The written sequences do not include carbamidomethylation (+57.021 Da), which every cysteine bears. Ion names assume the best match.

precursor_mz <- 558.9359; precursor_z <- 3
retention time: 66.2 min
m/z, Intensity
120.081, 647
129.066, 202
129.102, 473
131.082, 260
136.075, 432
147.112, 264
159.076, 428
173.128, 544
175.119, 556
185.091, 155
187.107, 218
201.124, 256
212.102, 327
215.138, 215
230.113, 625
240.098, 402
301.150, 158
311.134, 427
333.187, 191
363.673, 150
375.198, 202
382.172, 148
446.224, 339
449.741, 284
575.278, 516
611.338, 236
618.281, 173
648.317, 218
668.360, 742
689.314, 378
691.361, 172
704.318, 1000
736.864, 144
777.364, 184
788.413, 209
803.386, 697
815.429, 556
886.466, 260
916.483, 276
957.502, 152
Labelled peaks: [(175.119, "y1+ +R"), (375.198, "y3+ +AE"), (575.278, "y5+ +EA"), (704.318, "y6+ +E"), (803.386, "y7+ +V"), (240.098, "b2-H2O+"), (311.134, "b3-H2O+"), (382.172, "b4-H2O+"), (230.113, "a2+"), (301.150, "a3+")]
Suggested sequence: EQAASVGTQVEEAAER (high)
Modified residues: none; Calculated monoisotopic mass: 1673.7857 Da; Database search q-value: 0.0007; Measured neutral mass: 1673.786 Da; Order taken from the database: E1-Q9, E12-A13, A14-E15

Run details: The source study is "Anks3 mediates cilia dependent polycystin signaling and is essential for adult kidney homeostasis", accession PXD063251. This one is from Mus musculus. The sample: strain: Pkd1 flox/flox; Pax8rtTA; TetOCre; material: primary kidney cell culture; extract: anti-Anks3 immunoprecipitate, 75 kDa gel band. Enzymatic digestion was performed using trypsin. Spectrometer: Q Exactive Plus.